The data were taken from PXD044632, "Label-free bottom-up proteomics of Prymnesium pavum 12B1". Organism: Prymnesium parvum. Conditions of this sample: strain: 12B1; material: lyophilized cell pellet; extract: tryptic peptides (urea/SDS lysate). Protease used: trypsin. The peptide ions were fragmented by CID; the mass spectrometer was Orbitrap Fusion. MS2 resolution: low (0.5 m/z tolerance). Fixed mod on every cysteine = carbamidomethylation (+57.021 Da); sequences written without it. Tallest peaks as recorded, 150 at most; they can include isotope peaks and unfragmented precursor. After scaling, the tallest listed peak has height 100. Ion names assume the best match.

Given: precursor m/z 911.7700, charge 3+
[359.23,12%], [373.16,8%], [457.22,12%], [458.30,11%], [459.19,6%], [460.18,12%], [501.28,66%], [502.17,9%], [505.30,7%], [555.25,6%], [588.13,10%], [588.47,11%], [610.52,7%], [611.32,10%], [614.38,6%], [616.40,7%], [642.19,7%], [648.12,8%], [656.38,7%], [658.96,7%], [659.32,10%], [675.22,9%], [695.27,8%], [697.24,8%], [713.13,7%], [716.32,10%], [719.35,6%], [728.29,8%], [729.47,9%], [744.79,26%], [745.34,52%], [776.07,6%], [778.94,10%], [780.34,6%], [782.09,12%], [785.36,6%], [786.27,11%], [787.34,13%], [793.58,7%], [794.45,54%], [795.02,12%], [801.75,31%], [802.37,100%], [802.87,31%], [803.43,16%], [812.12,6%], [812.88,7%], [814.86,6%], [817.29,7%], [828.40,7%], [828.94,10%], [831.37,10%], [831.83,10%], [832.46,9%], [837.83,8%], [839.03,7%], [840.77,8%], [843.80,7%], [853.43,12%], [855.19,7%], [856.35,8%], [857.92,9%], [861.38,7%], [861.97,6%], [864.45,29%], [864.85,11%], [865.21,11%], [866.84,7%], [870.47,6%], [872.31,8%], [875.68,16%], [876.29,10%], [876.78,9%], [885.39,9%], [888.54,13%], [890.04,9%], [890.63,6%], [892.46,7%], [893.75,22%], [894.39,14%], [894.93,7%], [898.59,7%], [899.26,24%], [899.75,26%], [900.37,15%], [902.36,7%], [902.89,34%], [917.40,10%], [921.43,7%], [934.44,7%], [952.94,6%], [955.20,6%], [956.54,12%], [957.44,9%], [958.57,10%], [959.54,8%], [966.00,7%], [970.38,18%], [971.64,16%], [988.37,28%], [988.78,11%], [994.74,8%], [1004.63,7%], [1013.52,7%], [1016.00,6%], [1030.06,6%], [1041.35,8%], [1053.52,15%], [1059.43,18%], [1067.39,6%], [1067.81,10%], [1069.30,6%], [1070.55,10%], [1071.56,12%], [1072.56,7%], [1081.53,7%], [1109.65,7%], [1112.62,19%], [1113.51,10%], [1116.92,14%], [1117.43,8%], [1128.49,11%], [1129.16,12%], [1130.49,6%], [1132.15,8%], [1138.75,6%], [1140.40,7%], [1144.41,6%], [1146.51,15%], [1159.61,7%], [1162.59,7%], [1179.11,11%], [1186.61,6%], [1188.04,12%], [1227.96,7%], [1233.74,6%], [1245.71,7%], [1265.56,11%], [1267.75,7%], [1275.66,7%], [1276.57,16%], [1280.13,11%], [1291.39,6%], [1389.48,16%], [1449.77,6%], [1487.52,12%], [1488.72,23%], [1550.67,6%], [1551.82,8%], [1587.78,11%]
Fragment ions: 501.28 y4, 745.34 y6, 373.16 y6^2, 802.37 y7, 917.40 y8, 988.37 y9, 1059.43 y10, 1146.51 y11, 1245.71 y12, 729.47 y14^2, 1188.04 y24^2, 359.23 b3, 460.18 b4, 659.32 b7, 787.34 b8, 934.44 b9, 1276.57 b13, 695.27 b14^2, 1488.72 b15, 744.79 b15^2, 1587.78 b16, 794.45 b16^2, 1116.92 b23^2, 1280.13 b26^2, 728.29 y6-17, 970.38 y9-18, 828.94 b17-18^2, 864.45 b18-18^2, 1128.49 y11-18 or y23-18^2, 502.17 y4 isotope
Suggested sequence: NMITGAAQM(ox)DGGILVVSAADGPM(ox)PQTR 95%
Modifications: oxidation on M9 and oxidation on M23 | Formula: C112H189N33O40S3 | Monoisotopic mass: 2732.2932 Da | Neutral mass: 2732.288 Da | Residues the ladder does not order: N1-I3, G5-A7, D10-I13, P22-M23, P24-T26